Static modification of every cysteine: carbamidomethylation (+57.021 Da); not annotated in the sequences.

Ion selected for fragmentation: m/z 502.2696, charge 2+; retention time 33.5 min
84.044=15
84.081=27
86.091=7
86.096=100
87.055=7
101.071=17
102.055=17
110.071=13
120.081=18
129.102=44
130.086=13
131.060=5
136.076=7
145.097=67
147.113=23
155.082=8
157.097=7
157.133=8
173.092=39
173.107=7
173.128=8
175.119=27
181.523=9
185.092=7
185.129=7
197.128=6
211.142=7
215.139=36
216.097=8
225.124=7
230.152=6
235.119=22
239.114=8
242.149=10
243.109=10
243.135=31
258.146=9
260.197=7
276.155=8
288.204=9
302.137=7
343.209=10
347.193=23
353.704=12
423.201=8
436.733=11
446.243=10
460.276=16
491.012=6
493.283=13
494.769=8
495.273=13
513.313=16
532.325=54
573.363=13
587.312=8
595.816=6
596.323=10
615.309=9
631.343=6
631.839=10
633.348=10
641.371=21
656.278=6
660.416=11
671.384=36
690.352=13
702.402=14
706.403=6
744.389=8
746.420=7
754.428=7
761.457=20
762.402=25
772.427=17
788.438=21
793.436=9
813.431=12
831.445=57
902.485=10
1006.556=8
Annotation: imm(E-H2O) = 84.044; imm(K-NH3) = 84.081; imm(L/I) = 86.096; imm(E) = 102.055; y1-H2O = 129.102; y1-NH3 = 130.086; a2 = 145.097; y1 = 147.113; b2-H2O = 155.082; b2 = 173.092; y2-H2O = 258.146; y2 = 276.155; b3 = 302.137; y3 = 347.193; y4 = 460.276; y5 = 573.363; y6 = 702.402; y7-H2O = 813.431; y7 = 831.445; y8 = 902.485
Candidate: TAEELLAEK, 99%
Modifications: none | Elemental formula: C43H74N10O17 | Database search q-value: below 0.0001 | Source protein: Pre-mRNA processing splicing factor PRP8 (PRP8, A0A125YYU2) | Taxon: Toxoplasma gondii | Measured neutral mass: 1002.525 Da | Residues the ladder does not order: none

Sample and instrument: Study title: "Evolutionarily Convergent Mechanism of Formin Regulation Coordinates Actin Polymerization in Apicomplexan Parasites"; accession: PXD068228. The sample analysed here came from Toxoplasma gondii ME49. Proteins were digested with trypsin. Acquisition instrument: Orbitrap Eclipse.